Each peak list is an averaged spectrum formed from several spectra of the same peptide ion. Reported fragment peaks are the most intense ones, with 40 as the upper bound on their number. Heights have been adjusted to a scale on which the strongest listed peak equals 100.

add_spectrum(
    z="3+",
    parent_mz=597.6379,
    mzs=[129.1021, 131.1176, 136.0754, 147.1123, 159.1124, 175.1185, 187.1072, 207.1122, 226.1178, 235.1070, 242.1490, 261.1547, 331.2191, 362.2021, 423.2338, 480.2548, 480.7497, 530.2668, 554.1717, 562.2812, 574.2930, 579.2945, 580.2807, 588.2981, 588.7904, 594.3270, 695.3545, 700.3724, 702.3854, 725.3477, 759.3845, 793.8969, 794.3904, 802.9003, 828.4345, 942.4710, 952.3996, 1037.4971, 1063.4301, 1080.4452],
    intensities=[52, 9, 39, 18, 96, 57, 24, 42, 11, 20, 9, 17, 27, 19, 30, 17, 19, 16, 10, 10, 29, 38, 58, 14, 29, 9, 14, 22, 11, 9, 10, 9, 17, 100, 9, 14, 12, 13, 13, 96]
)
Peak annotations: 802.9003 is y14^2+ | 159.1124 is a2 | 175.1185 is y1 | 574.2930 is y5 | 187.1072 is b2 | 794.3904 is y14-NH3^2+ | 695.3545 is y12^2+ | 702.3854 is y6 | 759.3845 is y13^2+ | 594.3270 is y10^2+ | 793.8969 is y14-H2O^2+
First choice: SVSQSDRDTLKNLGDR
Chance of being right: 90%
Other possibilities: -
Calculated monoisotopic mass: 1789.8919 Da | Explained intensity: 35% | Backbone bonds with an ion: 7 of 15 | Protein match: ATP-dependent Clp protease ATP-binding subunit ClpA (clpA, P0ABH9) | Protein positions: 440-455 | Order taken from the database: S1-V2, S5-D6, R7-L10, N12-D15

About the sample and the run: Sample: Escherichia coli. These are HCD spectra.